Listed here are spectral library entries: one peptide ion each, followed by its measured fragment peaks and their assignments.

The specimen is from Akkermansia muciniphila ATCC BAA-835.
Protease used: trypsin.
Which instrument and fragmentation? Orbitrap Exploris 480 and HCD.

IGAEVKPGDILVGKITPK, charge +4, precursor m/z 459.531
101.071	23	internal GA-CO
102.055	10	E immonium
104.053	7	?
110.071	8	?
129.066	24	internal GA
129.102	89	y1-H2O
136.076	7	?
143.118	10	a2
147.113	11	y1
171.113	28	b2
175.118	8	?
185.165	7	?
186.123	12	internal GK
201.087	8	internal AE
226.154	10	y2-H2O
228.170	9	internal VK
241.111	7	?
244.165	44	y2
252.080	8	?
258.108	34	internal GAE
269.106	28	?
272.175	11	?
322.211	8	y6++
329.182	9	?
345.212	19	y3
355.196	8	?
357.176	15	internal GAEV
371.745	23	y7++
382.187	7	?
383.191	11	internal PGDI
393.735	25	?
400.255	14	internal GKIT
413.259	8	y12+++
428.292	11	?
496.277	16	internal PGDIL
499.325	15	?
511.287	15	?
525.987	11	?
536.318	21	?
555.669	11	y16+++
574.677	55	y17+++
586.392	10	y5
610.362	9	?
619.379	69	y12++
622.330	27	?
624.372	13	?
625.396	9	?
643.414	100	y6
649.404	52	?
683.428	32	y13++
697.349	8	?
724.469	8	y7-H2O
732.964	9	y14++
735.416	10	?
742.482	88	y7
754.373	49	?
786.463	7	?
797.479	9	y15++
810.438	12	?
855.565	31	y8
867.458	67	b9
980.540	28	b10
994.590	9	?
1237.753	14	y12
Match confidence: very high, 99%

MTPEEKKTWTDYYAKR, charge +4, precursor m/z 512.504
104.053	14	M immonium
112.076	4	?
129.102	61	?
129.114	3	R immonium
136.076	6	Y immonium
157.133	13	?
160.079	39	?
175.118	9	y1
185.129	6	?
199.108	8	?
205.101	26	a2
227.103	8	?
233.095	11	b2
240.135	3	?
242.186	4	?
299.209	4	?
350.693	6	y5++
356.148	3	internal PEE
370.246	10	?
374.250	11	y3
412.755	7	?
421.266	87	?
449.984	3	?
450.232	8	?
454.483	21	y14++++
454.732	15	y14++++ isotope
455.333	9	?
458.730	5	y7++
477.808	11	?
483.328	19	?
495.807	4	?
500.757	3	?
504.322	5	?
524.270	3	?
537.313	15	y4
543.325	75	?
551.771	5	y8++
558.274	6	?
567.287	9	?
573.623	4	?
593.972	4	?
599.637	7	?
600.299	4	?
602.290	3	y9++
605.640	61	y14+++
639.323	7	y15+++
639.790	3	?
640.312	3	?
656.403	11	?
666.841	4	?
700.379	14	y5
713.430	100	?
730.392	5	y11++
753.378	5	?
785.901	3	y12-H2O++
794.914	6	y12++
815.406	12	y6
841.528	33	?
850.439	3	?
850.930	5	?
859.430	12	y13++
916.455	9	y7
1102.533	5	y8
1203.578	4	y9
Match confidence: very high, 99%

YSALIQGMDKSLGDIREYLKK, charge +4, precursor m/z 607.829
102.055	5	E immonium
119.049	4	?
120.081	9	?
129.102	28	y1-H2O
130.086	9	y1-NH3
136.075	100	Y immonium
147.113	16	y1
157.133	25	internal AL-CO
159.076	4	internal SA
178.086	8	?
185.128	14	internal AL
199.180	4	?
215.139	4	?
223.108	28	a2
233.092	12	b2-H2O
242.150	4	internal IQ
251.102	14	b2
265.119	4	?
272.160	13	internal SAL
275.210	4	y2
304.129	13	b3-H2O
322.139	4	b3
466.292	4	y7-H2O++
475.295	43	y7++
529.232	4	?
551.818	6	?
585.316	5	?
603.650	4	?
603.978	5	?
621.663	5	?
621.994	10	?
627.668	9	y16+++
642.318	4	?
665.364	19	y17+++
703.059	11	y18+++
706.859	6	?
725.428	6	y12++
725.921	4	?
726.736	21	y19+++
755.748	21	y20+++
763.399	7	?
771.365	6	?
782.941	4	y13++
783.441	5	y13++ isotope
796.884	4	?
803.481	6	?
803.914	5	?
804.396	6	?
848.458	4	y14++
859.437	6	?
867.960	5	y15-H2O++
868.443	7	?
876.969	33	y15++
884.443	5	?
889.142	4	?
904.968	9	?
924.496	5	?
931.991	6	y16-H2O++
932.489	20	y16-NH3++
940.999	20	y16++
949.590	4	y7
997.541	11	y17++
1016.556	4	?
1060.553	4	?
Match confidence: very high, 99%